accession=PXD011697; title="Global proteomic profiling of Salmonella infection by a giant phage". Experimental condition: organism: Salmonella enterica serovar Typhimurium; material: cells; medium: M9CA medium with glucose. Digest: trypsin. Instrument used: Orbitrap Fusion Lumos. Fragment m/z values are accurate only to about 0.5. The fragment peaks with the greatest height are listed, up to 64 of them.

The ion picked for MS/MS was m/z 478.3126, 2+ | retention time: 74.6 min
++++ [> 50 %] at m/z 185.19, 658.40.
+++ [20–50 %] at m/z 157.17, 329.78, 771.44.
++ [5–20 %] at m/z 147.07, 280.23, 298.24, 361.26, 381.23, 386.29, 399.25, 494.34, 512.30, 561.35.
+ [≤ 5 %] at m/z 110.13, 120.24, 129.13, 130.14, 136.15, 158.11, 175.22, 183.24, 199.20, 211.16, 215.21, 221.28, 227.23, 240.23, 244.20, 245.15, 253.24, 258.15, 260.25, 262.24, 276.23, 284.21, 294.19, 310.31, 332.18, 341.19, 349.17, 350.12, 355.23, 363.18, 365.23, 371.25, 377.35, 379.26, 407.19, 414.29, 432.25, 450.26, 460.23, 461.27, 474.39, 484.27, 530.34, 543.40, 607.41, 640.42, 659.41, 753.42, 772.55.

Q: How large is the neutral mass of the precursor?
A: 954.611 Da, found by subtracting 1.00728 from the m/z and multiplying the difference by 2.

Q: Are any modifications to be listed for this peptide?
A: No modification to report.

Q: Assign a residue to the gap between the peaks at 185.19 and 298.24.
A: For a gap of 113.05, the match is leucine or isoleucine (L/I), with residue mass 113.08.

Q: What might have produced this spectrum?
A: ALLPSITLK
ID confidence: confident, 99%

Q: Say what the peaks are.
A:
y1-H2O 129.13
y1 147.07
a2 157.17
b2 185.19
y2 260.25
b3-H2O 280.23
b3 298.24
y6^2 329.78
y3 361.26
y7^2 386.29
y4 474.39
y5 561.35
y6-H2O 640.42
y6 658.40
y6 isotope 659.41
y7 771.44
y7 isotope 772.55